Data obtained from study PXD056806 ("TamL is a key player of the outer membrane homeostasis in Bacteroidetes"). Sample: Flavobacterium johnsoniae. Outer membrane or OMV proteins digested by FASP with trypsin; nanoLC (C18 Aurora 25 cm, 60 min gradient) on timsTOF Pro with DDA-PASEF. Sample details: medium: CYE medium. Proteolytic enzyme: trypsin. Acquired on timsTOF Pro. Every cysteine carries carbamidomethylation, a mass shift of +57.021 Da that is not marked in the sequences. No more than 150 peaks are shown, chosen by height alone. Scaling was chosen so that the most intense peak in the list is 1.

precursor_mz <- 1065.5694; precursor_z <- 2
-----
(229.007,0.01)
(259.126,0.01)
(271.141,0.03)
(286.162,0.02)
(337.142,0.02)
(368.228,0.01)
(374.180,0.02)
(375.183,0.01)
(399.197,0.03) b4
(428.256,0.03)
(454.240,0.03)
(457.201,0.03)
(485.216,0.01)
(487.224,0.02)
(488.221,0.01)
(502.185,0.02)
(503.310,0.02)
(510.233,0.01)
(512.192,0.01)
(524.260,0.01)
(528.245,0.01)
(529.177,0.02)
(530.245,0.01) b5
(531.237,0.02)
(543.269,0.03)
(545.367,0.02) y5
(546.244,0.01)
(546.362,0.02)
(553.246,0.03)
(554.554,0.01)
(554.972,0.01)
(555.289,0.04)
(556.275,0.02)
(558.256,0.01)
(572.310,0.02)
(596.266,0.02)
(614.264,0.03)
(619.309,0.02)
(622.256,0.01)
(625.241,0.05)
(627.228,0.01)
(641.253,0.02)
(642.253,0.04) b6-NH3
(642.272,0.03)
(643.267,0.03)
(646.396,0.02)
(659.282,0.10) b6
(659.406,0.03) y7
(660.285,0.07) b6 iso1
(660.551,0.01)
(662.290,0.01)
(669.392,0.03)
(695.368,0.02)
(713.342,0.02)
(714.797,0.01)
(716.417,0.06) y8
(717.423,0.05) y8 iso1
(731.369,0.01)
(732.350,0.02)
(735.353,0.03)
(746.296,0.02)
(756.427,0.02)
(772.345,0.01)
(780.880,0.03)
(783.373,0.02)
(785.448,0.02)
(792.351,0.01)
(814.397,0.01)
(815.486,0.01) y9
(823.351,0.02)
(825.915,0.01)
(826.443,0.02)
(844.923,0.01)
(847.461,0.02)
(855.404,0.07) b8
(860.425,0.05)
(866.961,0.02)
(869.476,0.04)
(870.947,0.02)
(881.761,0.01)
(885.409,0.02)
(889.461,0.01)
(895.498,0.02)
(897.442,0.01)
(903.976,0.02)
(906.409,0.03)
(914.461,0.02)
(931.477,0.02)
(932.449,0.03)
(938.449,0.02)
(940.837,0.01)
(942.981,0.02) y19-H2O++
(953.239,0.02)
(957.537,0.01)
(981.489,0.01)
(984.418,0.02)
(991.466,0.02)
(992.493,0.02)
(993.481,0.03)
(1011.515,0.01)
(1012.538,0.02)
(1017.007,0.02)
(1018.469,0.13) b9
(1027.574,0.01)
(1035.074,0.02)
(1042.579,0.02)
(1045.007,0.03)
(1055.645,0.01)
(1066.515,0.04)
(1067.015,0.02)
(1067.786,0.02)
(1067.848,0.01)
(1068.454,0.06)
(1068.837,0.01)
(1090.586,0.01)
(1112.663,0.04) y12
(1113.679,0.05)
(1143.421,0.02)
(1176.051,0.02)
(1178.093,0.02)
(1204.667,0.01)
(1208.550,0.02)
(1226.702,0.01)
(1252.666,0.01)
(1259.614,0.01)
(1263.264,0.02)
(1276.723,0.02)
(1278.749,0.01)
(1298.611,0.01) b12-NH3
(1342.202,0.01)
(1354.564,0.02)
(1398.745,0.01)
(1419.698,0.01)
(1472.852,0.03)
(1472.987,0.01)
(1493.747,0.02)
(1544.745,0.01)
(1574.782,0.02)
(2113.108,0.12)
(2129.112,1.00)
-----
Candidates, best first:
#1 LNGNMEPVYPSLVGGGVLSVK 90%
Modified residues: none
Elemental formula: C95H156N24O29S
Intensity explained: 17%
Cleavages seen: 9 of 20
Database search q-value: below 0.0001
Protein match: AsmA protein (SAMN05444388_101386, A0A1M5GF48)
Residues: 786-806
Organism: Flavobacterium johnsoniae
Neutral mass: 2129.124 Da
Stretches of unproven order: L1-N4, P7-V8, P10-L12, V17-K21